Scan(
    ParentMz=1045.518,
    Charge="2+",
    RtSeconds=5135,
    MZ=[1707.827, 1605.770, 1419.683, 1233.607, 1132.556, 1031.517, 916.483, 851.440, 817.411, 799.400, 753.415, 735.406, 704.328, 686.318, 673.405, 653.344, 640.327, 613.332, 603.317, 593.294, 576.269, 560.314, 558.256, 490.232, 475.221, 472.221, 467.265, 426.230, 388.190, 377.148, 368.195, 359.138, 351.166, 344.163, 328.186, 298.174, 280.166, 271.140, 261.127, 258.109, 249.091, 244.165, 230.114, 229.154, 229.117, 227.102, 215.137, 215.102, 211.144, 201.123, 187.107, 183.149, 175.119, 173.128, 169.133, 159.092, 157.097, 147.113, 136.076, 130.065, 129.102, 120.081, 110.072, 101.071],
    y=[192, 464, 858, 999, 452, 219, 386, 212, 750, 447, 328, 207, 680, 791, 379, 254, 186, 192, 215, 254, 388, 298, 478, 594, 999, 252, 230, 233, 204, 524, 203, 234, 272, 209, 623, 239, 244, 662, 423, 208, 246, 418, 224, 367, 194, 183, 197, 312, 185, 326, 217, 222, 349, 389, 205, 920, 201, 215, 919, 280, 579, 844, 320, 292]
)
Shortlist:
#1 VGNLTWWTTDQDIANSLR, firm
Mods: none
Formula: C92H140N26O30
Matched intensity: 31%
Backbone bonds with an ion: 11 of 17
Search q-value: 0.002
Source protein: Cleavage and polyadenylation specificity factor subunit 6 (Cpsf6, Q9VSH4)
Organism: Drosophila melanogaster
Residues whose order the peaks leave open: V1-G2, L4-T5, Q11-D12, A14-L17
Fragment assignments:
mz,ion
101.071,immonium Q
129.102,a2
157.097,b2
159.092,immonium W
175.119,y1
271.140,b3
467.265,b5-H2O
560.314,y5
653.344,b6-H2O
673.405,y6
916.483,y8
1031.517,y9
1132.556,y10
1233.607,y11
1419.683,y12
1605.770,y13

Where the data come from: Material from Drosophila melanogaster was analysed. Protease for the digest: trypsin. Fragmentation: HCD; instrument: Q Exactive.